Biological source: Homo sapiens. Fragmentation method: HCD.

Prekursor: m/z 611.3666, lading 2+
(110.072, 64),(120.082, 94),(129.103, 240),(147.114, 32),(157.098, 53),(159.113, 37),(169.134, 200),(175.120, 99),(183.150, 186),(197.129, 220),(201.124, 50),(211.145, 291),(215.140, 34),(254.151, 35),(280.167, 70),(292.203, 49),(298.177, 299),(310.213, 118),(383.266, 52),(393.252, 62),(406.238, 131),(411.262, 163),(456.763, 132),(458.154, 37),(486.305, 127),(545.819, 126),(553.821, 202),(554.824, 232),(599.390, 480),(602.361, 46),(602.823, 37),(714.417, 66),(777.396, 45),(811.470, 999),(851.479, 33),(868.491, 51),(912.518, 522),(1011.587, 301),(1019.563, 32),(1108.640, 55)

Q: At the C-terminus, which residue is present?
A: The residue is arginine (R).

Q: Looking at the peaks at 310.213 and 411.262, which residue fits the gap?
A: gap=101.049; residue=threonine (T); residue mass=101.048

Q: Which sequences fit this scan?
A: LPVTPDLPTLR
Reliability: 99%

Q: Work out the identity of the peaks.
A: internal PV-CO (169.134), y1 (175.120), a2 (183.150), internal PV (197.129), internal VT (201.124), b2 (211.145), internal TL (215.140), internal PVT-H2O (280.167), b3-H2O (292.203), internal PVT (298.177), b3 (310.213), a4 (383.266), b4-H2O (393.252), y7++ (406.238), b4 (411.262), y8++ (456.763), y4 (486.305), y10-H2O++ (545.819), y10++ (554.824), y5 (599.390), precursor-H2O++ (602.361), y6 (714.417), y7 (811.470), y8 (912.518), y9 (1011.587), y10 (1108.640)

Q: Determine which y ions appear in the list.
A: y1, y4, y5, y6, y7, y8, y9 and y10.

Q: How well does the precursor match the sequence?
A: Referenced to the computed m/z of 611.3637, the error is +4.7 ppm.

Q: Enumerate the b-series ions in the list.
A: b2, b3 and b4.